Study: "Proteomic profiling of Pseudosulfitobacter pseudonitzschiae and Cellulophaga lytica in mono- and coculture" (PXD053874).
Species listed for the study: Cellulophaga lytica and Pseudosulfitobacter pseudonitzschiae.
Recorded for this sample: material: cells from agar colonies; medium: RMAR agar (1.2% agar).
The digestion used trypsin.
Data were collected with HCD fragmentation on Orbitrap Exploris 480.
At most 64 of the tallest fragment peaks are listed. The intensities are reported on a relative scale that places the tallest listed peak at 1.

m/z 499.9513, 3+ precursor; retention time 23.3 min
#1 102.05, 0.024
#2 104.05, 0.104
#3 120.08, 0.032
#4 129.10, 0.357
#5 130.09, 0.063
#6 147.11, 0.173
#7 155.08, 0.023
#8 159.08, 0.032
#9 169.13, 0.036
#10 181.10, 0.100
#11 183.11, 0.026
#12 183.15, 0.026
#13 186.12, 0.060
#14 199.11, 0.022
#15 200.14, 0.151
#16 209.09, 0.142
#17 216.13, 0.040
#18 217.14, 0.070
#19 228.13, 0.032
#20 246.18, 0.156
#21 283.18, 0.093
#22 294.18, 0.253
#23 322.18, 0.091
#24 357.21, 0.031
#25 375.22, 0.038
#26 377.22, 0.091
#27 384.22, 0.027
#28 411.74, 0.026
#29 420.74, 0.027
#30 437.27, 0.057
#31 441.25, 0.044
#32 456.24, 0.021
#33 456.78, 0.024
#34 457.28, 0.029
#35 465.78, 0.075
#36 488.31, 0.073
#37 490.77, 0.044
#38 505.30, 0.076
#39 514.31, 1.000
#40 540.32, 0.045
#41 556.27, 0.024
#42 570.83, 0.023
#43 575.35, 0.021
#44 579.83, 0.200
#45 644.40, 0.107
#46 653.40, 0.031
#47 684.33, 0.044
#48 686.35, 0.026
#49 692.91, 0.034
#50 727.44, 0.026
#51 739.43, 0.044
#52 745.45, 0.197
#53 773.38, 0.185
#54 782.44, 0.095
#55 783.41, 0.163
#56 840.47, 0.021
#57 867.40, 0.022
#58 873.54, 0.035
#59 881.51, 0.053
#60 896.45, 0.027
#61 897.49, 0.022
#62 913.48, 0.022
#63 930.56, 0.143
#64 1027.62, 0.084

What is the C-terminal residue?
It is lysine (K).

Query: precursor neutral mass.
1496.832 Da. Working: subtract the proton mass 1.00728 from the m/z, then multiply by 3.

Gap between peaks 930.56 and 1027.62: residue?
Measured gap 97.06 versus residue mass 97.05: a match to proline (P).

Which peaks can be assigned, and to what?
y1+ +K 147.11
y2+ +V 246.18
y3+ +E 375.22
y4+ +I 488.31
y6+ +GV 644.40
y7+ +T 745.45
y8+ +K 873.54
y8++ 437.27
y9+ +G 930.56
y9++ 465.78
y10+ +P 1027.62
y10++ 514.31
y11++ +M 579.83
y1-H2O+ 129.10
y1-NH3+ 130.09
y3-H2O+ 357.21
y7-H2O+ 727.44
y9-H2O++ 456.78
y9-NH3++ 457.28
y10-H2O++ 505.30
y11-H2O++ 570.83
b2-H2O+ 209.09
b3-H2O+ 322.18
a1+ 102.05
a2+ 199.11
int PG 155.08
int TG 159.08
int GK 186.12
int PGK 283.18
int PGKT 384.22
int PGKTGV 540.32
Imm-M 104.05

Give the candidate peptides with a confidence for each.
{"EPIMPGKTGVIEVK": "99%"}

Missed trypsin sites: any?
1 (after K7).

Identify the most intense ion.
The annotation at m/z 514.31 is y10++, which stands for the last 10 residues (PGKTGVIEVK), charge 2+.

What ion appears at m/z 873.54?
It is y8+ at m/z 873.54: the last 8 residues (KTGVIEVK), charge 1+.

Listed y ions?
y1, y2, y3, y4, y6, y7, y8, y9, y10 and y11.